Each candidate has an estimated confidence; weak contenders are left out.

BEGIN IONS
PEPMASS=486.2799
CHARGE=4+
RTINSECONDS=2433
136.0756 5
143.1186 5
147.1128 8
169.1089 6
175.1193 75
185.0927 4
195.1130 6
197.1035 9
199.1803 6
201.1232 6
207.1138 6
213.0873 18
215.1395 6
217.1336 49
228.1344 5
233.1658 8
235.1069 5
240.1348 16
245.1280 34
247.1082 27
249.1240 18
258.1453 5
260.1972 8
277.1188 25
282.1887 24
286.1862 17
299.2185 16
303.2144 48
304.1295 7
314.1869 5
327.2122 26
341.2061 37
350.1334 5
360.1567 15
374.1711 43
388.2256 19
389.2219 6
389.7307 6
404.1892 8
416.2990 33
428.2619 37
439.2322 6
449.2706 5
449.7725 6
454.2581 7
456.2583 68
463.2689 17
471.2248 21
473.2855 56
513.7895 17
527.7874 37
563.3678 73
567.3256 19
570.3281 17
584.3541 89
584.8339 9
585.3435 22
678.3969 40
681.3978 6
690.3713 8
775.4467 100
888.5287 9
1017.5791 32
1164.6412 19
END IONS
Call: RGIEKPPFELPDFIKR
Match probability: 0.99
Modified residues: none | Calculated monoisotopic mass: 1941.0836 Da | Bonds covered: 13 of 15 | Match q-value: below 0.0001 | Organism: Homo sapiens | Residues whose order the peaks leave open: R1-I3
Fragment matches:
  175.1193 y1
  185.0927 internal PD-CO
  195.1130 internal PP
  197.1035 b2-NH3
  213.0873 internal PD
  217.1336 internal PF-CO
  240.1348 internal EK-H2O
  245.1280 internal PF
  249.1240 internal FE-CO
  258.1453 internal EK
  277.1188 internal FE
  282.1887 y4++
  286.1862 y2-NH3
  299.2185 a3
  303.2144 y2
  327.2122 b3
  341.2061 b6++
  360.1567 internal PDF
  374.1711 internal PFE
  388.2256 y6++
  389.7307 b7++
  416.2990 y3
  428.2619 a4
  439.2322 b4-NH3
  454.2581 b8-H2O++
  456.2583 b4
  463.2689 b8++
  471.2248 internal PPFE
  527.7874 b9++
  563.3678 y4
  567.3256 b5-NH3
  584.3541 b5
  678.3969 y5
  681.3978 b6
  690.3713 b12++
  775.4467 y6
  888.5287 y7
  1017.5791 y8
  1164.6412 y9

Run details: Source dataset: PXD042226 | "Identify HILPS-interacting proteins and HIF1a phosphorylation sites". Sampled organism(s): Homo sapiens. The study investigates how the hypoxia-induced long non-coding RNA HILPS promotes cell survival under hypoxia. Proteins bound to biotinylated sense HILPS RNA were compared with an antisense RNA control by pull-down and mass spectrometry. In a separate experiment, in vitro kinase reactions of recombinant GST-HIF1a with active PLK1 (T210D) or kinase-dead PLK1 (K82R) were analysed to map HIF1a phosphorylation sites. The sample: material: in vitro kinase reaction (recombinant GST-HIF1a); treatment: kinase: PLK1 T210D (active). The protease used was trypsin. Acquisition: HCD on Q Exactive.